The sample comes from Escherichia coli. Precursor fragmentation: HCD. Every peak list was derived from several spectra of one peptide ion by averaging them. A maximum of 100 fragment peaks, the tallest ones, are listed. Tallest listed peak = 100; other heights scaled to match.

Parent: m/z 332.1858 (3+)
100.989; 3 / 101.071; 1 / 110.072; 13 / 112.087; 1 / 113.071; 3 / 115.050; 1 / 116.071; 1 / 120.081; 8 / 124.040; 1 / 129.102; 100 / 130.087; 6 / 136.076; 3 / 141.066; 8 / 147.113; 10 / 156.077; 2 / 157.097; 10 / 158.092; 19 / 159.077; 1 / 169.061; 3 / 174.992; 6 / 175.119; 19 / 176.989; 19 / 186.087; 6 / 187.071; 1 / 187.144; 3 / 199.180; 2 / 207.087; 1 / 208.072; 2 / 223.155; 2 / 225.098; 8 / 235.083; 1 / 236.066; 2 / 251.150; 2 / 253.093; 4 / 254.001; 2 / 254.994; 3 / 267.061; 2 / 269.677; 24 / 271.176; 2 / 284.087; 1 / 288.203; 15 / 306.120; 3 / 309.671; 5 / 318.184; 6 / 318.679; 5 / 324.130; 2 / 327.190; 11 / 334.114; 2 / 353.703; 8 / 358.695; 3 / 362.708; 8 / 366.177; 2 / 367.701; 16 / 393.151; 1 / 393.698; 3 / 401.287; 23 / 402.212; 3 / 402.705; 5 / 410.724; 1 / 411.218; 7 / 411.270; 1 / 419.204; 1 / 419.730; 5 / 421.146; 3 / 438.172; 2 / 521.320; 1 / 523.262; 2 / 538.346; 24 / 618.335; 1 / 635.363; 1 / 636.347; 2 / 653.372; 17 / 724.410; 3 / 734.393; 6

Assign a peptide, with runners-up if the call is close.
GVNAN(deam)HIIR
P(correct): 99%

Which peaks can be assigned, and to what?
110.072: imm(H)
112.087: imm(R-NH3)
129.102: a2
157.097: b2
158.092: y1-NH3
159.077: int. AN(deam)-CO
175.119: y1
186.087: int. NA
187.071: int. AN(deam)
223.155: int. HI-CO
225.098: int. N(deam)H-CO
251.150: int. HI
253.093: int. N(deam)H
269.677: y4++
271.176: y2-NH3
288.203: y2
318.679: y5-NH3++
324.130: int. AN(deam)H
327.190: y5++
362.708: y6++
366.177: int. N(deam)HI
401.287: y3
411.218: y7-NH3++
419.730: y7++
438.172: int. NAN(deam)H
521.320: y4-NH3
538.346: y4
636.347: y5-NH3
653.372: y5
724.410: y6

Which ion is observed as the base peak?
m/z 129.102 is labelled a2, which refers to the first 2 residues (GV), charge 1+, minus CO.